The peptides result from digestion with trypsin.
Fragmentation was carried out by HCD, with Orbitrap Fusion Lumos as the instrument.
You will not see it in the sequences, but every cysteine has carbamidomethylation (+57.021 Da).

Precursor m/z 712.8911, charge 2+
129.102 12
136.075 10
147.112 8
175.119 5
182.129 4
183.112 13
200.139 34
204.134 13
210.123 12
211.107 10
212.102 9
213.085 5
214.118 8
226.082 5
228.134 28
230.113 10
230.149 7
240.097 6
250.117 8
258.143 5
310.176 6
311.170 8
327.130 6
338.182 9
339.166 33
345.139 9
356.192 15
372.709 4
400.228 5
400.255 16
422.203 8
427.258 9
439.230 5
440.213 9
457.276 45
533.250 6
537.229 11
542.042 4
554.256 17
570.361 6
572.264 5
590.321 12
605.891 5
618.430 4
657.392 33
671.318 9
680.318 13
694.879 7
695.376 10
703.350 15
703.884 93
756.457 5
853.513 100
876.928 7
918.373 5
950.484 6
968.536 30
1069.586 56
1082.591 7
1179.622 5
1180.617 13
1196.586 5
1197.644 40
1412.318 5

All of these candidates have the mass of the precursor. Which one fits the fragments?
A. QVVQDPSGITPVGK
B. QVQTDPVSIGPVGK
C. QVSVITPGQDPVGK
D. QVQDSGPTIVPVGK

Pick B, QVQTDPVSIGPVGK. Matched b and y ions stand at 5 for A, 15 for B, 5 for C and 7 for D.

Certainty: high, 99%
Peak identities: 129.102 y_1-H2O+ | 147.112 y_1+ | 200.139 a_2+ | 204.134 y_2+ | 210.123 b_2-H2O+ | 211.107 b_2-NH3+ | 212.102 QT-H2O internal | 213.085 DP internal | 228.134 b_2+ | 230.113 QT internal | 258.143 SIG internal | 311.170 GPVG internal | 327.130 QTD-H2O internal | 338.182 b_3-H2O+ | 339.166 b_3-NH3+ | 345.139 QTD internal | 356.192 b_3+ | 400.255 y_4+ | 427.258 y_9++ | 439.230 b_4-H2O+ | 440.213 b_4-NH3+ | 457.276 y_5+ | 554.256 b_5-H2O+ | 570.361 y_6+ | 572.264 b_5+ | 590.321 y_12-H2O++ | 657.392 y_7+ | 703.884 prec-H2O++ | 756.457 y_8+ | 853.513 y_9+ | 950.484 b_9-H2O+ | 968.536 y_10+ | 1069.586 y_11+ | 1179.622 y_12-H2O+ | 1180.617 y_12-NH3+ | 1197.644 y_12+